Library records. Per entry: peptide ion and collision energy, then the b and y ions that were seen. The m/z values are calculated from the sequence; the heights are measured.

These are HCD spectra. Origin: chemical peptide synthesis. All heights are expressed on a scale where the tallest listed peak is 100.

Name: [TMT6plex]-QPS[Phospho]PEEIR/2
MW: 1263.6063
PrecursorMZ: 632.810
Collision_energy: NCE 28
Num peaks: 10
175.119 19 y1
288.203 53 y2
358.229 98 b1
417.246 12 y3
622.280 5 b3
643.341 100 y5
848.375 5 b5
907.392 21 y7
977.418 15 b6
1090.502 4 b7

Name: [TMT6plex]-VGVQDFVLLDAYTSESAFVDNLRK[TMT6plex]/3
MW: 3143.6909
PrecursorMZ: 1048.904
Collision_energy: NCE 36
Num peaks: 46
266.692 2 y2++
329.239 28 b1
376.276 33 y1
380.256 63 y4++
386.260 19 b2
437.769 4 y5++
485.328 30 b3
487.303 3 y6++
532.377 4 y2
560.837 6 y7++
596.356 7 y8++
613.387 15 b4
639.872 25 y9++
704.393 5 y10++
728.414 91 b5
747.909 13 y11++
759.504 36 y4
798.433 19 y12++
874.531 17 y5
875.482 70 b6
879.965 16 y13++
915.483 50 y14++
972.997 19 y15++
974.551 100 b7
1029.539 17 y16++
1086.081 22 y17++
1087.635 58 b8
1120.668 24 y7
1135.615 10 y18++
1191.705 15 y8
1200.719 21 b9
1209.149 14 y19++
1266.663 6 y20++
1278.737 34 y9
1315.746 38 b10
1330.692 7 y21++
1385.219 4 b23++
1386.783 18 b11
1407.779 15 y10
1408.737 15 y23++
1494.811 45 y11
1549.846 6 b12
1595.859 24 y12
1758.922 10 y13
1829.959 6 y14
1944.986 6 y15

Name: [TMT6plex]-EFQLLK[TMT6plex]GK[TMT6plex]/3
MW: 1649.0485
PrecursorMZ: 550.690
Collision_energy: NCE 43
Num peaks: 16
359.213 100 b1
376.276 26 y1
395.781 17 y3++
433.297 97 y2
452.323 18 y4++
506.281 43 b2
508.865 26 y5++
572.895 15 y6++
609.387 13 b6++
634.340 86 b3
637.897 6 b7++
646.429 31 y7++
790.555 18 y3
860.508 30 b5
903.639 11 y4
1016.723 5 y5

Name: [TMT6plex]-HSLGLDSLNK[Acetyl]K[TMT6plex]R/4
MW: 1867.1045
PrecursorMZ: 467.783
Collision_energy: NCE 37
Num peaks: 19
175.119 8 y1
184.118 9 b1++
227.634 15 b2++
284.176 5 b3++
312.687 13 b4++
351.745 3 y3++
367.229 46 b1
369.229 4 b5++
408.766 8 y4++
454.261 46 b2
465.308 9 y5++
508.824 55 y6++
566.338 85 y7++
567.345 18 b3
622.880 24 y8++
624.367 28 b4
651.391 100 y9++
707.933 5 y10++
751.449 4 y11++

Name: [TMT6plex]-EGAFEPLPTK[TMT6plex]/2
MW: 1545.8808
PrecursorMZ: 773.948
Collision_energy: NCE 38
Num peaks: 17
359.213 22 b1
376.276 31 y1
416.234 19 b2
477.323 6 y2
487.271 38 b3
574.376 100 y3
634.340 32 b4
687.460 6 y4
763.382 47 b5
784.513 36 y5
860.435 13 b6
913.556 4 y6
973.519 13 b7
1060.624 2 y7
1131.661 1 y8
1171.620 1 b9
1188.683 2 y9

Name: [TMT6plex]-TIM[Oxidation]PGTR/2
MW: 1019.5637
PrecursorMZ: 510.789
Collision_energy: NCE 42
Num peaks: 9
175.119 100 y1
276.167 8 y2
331.218 73 b1
333.188 4 y3
430.241 55 y4
444.302 92 b2
591.337 23 b3
690.360 3 y6
745.412 3 b5

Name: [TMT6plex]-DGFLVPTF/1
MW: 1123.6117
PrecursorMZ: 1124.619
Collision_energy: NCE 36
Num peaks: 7
267.134 2 y2
345.197 8 b1
364.187 3 y3
402.219 14 b2
549.287 100 b3
662.371 90 b4
761.440 20 b5

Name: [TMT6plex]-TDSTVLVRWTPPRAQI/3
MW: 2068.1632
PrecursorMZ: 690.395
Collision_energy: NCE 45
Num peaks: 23
132.102 5 y1
331.218 17 b1
341.206 3 y6++
446.245 59 b2
487.299 5 y4
533.277 37 b3
562.820 3 y9++
584.352 18 y5
612.354 8 y10++
634.325 100 b4
644.367 13 b9++
668.896 3 y11++
681.404 84 y6
694.890 22 b10++
733.393 88 b5
782.452 17 y7
791.943 6 b12++
812.470 8 y14++
846.477 41 b6
869.994 4 b13++
945.545 12 b7
968.531 19 y8
969.542 9 b15++

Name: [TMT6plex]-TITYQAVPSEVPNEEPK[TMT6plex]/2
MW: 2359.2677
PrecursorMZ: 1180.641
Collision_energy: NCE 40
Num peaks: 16
331.218 45 b1
376.276 16 y1
444.302 34 b2
473.328 100 y2
545.350 39 b3
602.371 7 y3
708.413 24 b4
731.414 5 y4
836.472 59 b5
845.457 3 y5
907.509 45 b6
942.509 28 y6
1006.577 15 b7
1041.578 2 y7
1319.704 1 b10
1354.705 3 y10

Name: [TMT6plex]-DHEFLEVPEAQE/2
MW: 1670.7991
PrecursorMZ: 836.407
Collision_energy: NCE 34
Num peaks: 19
148.060 2 y1
276.119 15 y2
345.197 14 b1
347.156 12 y3
476.199 2 y4
482.256 18 b2
500.750 79 b6++
550.285 15 b7++
573.251 46 y5
598.811 2 b8++
611.299 37 b3
663.332 1 b9++
672.320 3 y6
758.367 38 b4
871.451 32 b5
1000.494 100 b6
1099.562 45 b7
1325.657 4 b9
1396.695 1 b10

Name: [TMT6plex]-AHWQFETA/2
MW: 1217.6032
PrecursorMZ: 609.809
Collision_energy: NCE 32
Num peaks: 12
191.103 16 y2
301.207 5 b1
376.706 100 b4++
438.266 39 b2
450.240 36 b5++
467.214 2 y4
514.761 36 b6++
565.285 5 b7++
624.346 25 b3
752.404 28 b4
899.473 6 b5
1028.515 5 b6

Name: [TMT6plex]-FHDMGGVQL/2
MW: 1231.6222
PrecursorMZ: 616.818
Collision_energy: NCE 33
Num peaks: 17
132.102 3 y1
260.160 11 y2
377.239 4 b1
380.686 6 b4++
409.197 17 b5++
428.703 2 y8++
437.708 100 b6++
487.242 23 b7++
514.298 5 b2
551.271 18 b8++
629.324 17 b3
760.365 9 b4
817.386 7 b5
856.398 1 y8
874.408 36 b6
973.476 35 b7
1101.535 2 b8

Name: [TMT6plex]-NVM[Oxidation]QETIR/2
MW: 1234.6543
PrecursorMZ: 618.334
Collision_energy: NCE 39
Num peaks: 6
175.119 100 y1
344.213 44 b1
389.251 33 y3
443.282 33 b2
590.317 22 b3
646.352 11 y5